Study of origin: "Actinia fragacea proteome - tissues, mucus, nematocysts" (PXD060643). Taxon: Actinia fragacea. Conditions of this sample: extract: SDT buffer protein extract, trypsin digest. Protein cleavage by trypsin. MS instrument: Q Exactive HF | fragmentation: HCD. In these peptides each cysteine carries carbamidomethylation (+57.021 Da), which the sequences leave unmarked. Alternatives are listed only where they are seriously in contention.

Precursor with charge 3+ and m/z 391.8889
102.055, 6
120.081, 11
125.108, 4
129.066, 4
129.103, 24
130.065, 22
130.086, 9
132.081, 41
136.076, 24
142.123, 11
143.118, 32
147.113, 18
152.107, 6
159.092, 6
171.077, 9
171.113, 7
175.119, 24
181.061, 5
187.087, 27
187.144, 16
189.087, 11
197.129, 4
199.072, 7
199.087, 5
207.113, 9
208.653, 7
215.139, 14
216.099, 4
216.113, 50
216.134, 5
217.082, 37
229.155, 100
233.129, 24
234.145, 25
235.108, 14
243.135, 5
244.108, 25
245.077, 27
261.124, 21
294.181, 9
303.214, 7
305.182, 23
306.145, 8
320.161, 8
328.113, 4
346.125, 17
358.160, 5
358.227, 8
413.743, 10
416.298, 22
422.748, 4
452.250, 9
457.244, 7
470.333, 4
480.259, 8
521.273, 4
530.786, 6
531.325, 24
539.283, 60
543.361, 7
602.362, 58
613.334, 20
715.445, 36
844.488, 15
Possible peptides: {"LTDELADLKR": "99%"}
Molecular formula: C50H88N14O18; Precursor error: +4.1 ppm; Protein: Vinculin (LOC116293823, A0A6P8HPZ5); Location: 440-449; Observed mass: 1172.645 Da; Stretches of unproven order: none
What each peak is: immonium E (102.06), y1 (175.12), a2 (187.14), b2-H2O (197.13), y3(2+) (208.65), b2 (215.14), y2 (303.21), TDE-H2O internal (328.11), TDE internal (346.13), DEL internal (358.16), y6(2+) (358.23), y7-H2O(2+) (413.74), y3 (416.30), y7(2+) (422.75), y8(2+) (480.26), y9(2+) (530.79), y4 (531.33), y5 (602.36), y6 (715.45), y7 (844.49)